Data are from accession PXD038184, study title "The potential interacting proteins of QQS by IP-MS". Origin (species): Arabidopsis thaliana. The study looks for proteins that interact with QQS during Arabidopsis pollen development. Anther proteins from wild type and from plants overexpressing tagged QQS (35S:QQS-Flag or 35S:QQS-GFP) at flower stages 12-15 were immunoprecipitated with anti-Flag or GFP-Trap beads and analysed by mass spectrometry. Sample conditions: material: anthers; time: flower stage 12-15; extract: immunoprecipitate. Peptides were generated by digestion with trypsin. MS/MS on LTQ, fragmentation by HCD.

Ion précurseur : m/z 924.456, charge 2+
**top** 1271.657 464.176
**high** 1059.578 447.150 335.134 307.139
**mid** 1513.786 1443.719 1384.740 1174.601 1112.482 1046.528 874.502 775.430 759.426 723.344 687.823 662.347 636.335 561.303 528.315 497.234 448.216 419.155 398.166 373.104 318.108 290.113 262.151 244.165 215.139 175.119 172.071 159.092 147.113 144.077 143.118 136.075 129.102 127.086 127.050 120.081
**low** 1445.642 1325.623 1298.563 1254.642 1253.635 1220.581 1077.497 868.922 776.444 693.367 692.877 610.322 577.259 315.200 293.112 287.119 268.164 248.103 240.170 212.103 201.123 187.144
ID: [+57.0215]-NYELPDGQVITIGSER
Confidence in the match: fairly high
Molecular formula: C79H126N22O29
Monoisotopic mass: 1846.9061 Da
Bond coverage: 12 of 15
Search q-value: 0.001
Neutral mass: 1846.897 Da
Residues the ladder does not order: G7-Q8, G13-E15
Peak identities: {"Y immonium": 136.08, "a_1": 144.08, "b_1": 172.07, "y_1": 175.12, "int. IT-CO": 187.14, "int. IT": 215.14, "int. YE": 293.11, "a_2": 307.14, "b_2-NH3": 318.11, "b_2": 335.13, "int. PDGQ": 398.17, "b_3-NH3": 447.15, "y_4": 448.22, "b_3": 464.18, "int. PDGQV": 497.23, "y_5": 561.30, "b_4": 577.26, "int. PDGQVI": 610.32, "y_12^2": 636.34, "y_6": 662.35, "y_13^2": 692.88, "y_7": 775.43, "y_8": 874.50, "y_10": 1059.58, "y_11": 1174.60, "y_12-H2O": 1253.64, "y_12-NH3": 1254.64, "y_12": 1271.66, "y_13": 1384.74, "y_14": 1513.79}